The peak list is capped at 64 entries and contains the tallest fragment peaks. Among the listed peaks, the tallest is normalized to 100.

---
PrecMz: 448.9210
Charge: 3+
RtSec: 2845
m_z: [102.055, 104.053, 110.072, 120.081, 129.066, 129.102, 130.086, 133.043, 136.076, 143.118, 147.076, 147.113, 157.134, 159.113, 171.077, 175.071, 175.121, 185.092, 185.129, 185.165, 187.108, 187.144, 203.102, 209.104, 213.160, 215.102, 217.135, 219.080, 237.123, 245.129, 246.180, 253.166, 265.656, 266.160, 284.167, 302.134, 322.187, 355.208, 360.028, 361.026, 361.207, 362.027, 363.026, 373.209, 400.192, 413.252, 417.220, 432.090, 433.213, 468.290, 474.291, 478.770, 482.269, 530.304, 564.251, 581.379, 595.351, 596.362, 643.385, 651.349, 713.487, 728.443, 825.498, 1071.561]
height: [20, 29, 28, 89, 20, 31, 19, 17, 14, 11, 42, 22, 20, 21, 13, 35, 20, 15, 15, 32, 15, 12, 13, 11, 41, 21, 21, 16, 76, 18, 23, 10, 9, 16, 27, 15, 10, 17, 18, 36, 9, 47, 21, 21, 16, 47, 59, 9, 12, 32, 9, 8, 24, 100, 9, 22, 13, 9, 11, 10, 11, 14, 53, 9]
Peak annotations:
y(1)	175.121
y(3)	417.220
y(4)	530.304
y(4)^2+	265.656
y(5)	643.385
b(2)	203.102
b(4)	373.209
y(3)-NH3	400.192
b(2)-H2O	185.092
b(5)-H2O	468.290
Proposed peptides:
  TTVAIDTIINQR (almost certain, 99%)
Elemental formula: C57H101N17O20 | Monoisotopic mass: 1343.7409 Da | Error: +0.2 ppm | Explained intensity: 20% | Cleavages seen: 6 of 11 | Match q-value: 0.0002 | Protein: ATP synthase subunit alpha (atpA, Q0RDB2) | Protein positions: 180-191 | Protein's organism: Frankia alni | Measured neutral mass: 1343.741 Da

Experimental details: Sampled organism(s): Frankia alni. Recorded for this sample: strain: ACN14a. Digested with trypsin. The spectra were recorded on Q Exactive HF.